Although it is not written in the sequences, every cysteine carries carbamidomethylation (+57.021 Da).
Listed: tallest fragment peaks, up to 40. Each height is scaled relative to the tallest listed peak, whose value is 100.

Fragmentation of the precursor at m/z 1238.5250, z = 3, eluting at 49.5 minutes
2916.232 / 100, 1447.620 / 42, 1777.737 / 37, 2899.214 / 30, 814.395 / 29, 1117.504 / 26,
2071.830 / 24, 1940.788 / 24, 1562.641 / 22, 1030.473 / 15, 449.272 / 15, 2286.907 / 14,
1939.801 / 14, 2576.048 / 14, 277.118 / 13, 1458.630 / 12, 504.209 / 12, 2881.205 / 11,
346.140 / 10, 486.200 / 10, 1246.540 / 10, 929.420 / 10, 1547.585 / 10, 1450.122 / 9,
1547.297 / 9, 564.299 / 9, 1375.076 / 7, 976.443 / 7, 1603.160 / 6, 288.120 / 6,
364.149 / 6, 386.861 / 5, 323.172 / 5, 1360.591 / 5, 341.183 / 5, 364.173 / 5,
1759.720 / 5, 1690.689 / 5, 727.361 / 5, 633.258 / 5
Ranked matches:
1) FSFESAEPAATSTTSQMYSQDSNESTDSYDSSKK | almost certain
Molecular formula: C154H229N39O66S; Calculated mass: 3712.5483 Da; Mass error: +1.3 ppm; Matched intensity: 82%; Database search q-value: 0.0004; Precursor neutral mass: 3712.553 Da; Order not shown by the fragments: F1-E7, P8-T11, S12-T14, S15-Q16, S31-K34
What each peak is:
  277.118 internal-FE
  288.120 internal-ESA
  341.183 internal-PAAT
  346.140 internal-SFE-H2O
  364.149 internal-SFE
  449.272 y4
  564.299 y5
  727.361 y6
  814.395 y7
  929.420 y8
  1030.473 y9
  1117.504 y10
  1246.540 y11
  1360.591 y12
  1447.620 y13
  1450.122 y27-NH3(2+)
  1458.630 y27(2+)
  1562.641 y14
  1690.689 y15
  1759.720 y16-H2O
  1777.737 y16
  1940.788 y17
  2071.830 y18
  2286.907 y20
  2576.048 y23
  2899.214 y27-NH3
  2916.232 y27

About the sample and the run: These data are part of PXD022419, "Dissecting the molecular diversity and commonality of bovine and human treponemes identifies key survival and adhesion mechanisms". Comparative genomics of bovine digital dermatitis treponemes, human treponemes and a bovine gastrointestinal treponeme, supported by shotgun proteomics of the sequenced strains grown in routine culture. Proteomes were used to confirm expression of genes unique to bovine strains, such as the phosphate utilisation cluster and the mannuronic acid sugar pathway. Experimental condition: organism: Treponema phagedenis; material: cell pellet. The digesting enzyme was trypsin. Spectra were acquired on Q Exactive.